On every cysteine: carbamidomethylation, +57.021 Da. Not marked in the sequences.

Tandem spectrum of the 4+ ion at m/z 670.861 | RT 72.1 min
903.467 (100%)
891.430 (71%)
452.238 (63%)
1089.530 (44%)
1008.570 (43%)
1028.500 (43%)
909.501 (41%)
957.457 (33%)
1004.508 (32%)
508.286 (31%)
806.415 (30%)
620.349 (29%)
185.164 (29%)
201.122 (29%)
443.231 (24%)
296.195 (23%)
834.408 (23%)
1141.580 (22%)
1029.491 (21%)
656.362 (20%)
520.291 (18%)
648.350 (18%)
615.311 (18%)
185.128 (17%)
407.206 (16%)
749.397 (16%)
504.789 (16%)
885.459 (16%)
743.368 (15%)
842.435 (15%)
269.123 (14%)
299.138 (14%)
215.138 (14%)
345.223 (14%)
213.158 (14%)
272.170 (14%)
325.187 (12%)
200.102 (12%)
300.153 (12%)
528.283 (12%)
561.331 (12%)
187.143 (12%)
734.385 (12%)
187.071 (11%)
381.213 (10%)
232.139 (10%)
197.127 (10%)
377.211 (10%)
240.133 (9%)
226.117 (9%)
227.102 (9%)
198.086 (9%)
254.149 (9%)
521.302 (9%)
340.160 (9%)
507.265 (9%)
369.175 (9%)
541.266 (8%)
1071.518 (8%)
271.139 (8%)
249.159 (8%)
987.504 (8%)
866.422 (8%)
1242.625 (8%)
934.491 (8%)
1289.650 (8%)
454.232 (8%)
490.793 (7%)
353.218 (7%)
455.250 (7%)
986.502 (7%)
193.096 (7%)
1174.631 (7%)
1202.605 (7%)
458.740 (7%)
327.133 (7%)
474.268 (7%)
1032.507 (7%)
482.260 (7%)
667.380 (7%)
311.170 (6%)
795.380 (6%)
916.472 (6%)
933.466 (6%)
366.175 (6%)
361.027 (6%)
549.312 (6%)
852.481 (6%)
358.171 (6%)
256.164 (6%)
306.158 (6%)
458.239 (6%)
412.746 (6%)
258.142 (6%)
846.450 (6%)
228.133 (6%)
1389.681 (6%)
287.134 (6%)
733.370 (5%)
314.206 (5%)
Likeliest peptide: LVEKGEPVGVIAAQSIGEPGTQLTMR 99%
Mods: none; Theoretical neutral mass: 2679.4266 Da; Intensity explained: 43%; Cleavages seen: 18 of 25; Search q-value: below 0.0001; From protein: DNA-directed RNA polymerase subunit beta' (rpoC, A0A0K2G9J9); Location: 890-915; Taxon: Nitrospira moscoviensis; Residues whose order the peaks leave open: L1-V2, E3-E6, A12-Q14, M25-R26
Identified fragments: y8 = 903.467 | y8++ = 452.238 | y10 = 1089.530 | b10 = 1008.570 | b9 = 909.501 | y7 = 806.415 | a2 = 185.164 | y8-H2O++ = 443.231 | b6 = 656.362 | y4 = 520.291 | y5 = 648.350 | y3 = 407.206 | y6 = 749.397 | b10++ = 504.789 | y8-H2O = 885.459 | internal AQS-H2O = 269.123 | b2 = 213.158 | internal IGE = 300.153 | b11++ = 561.331 | b7++ = 377.211 | internal PVG = 254.149 | y10-H2O = 1071.518 | internal AAQ = 271.139 | y12 = 1289.650 | internal PVGV = 353.218 | b9++ = 455.250 | y11 = 1202.605 | y9 = 1032.507 | b8 = 852.481 | internal AAQS = 358.171 | internal VGV = 256.164 | y2 = 306.158 | internal AQS = 287.134 | a3 = 314.206
Looks chimeric with: LGLQHAPESALGYYYLGR/3 at m/z 670.01, with y2 = 232.139 | y3 = 345.223 | y4 = 508.286 | b5 = 549.312 | b6 = 620.349 | y6 = 834.408 | b8 = 846.450 | y7 = 891.430 | b10 = 1004.508

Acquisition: The sample comes from Nitrospira moscoviensis. The sample: run type: fraction series; strain: M-1; genome: NZ_CP011801.1; material: cells; medium: NOB mineral salts medium with nitrite; setting: membrane bioreactor, steady state; extract: soluble protein fraction, high pH reversed-phase fractionated; fraction: high pH fraction 6. The proteins underwent trypsin digestion. Tandem mass spectra were obtained on Q Exactive.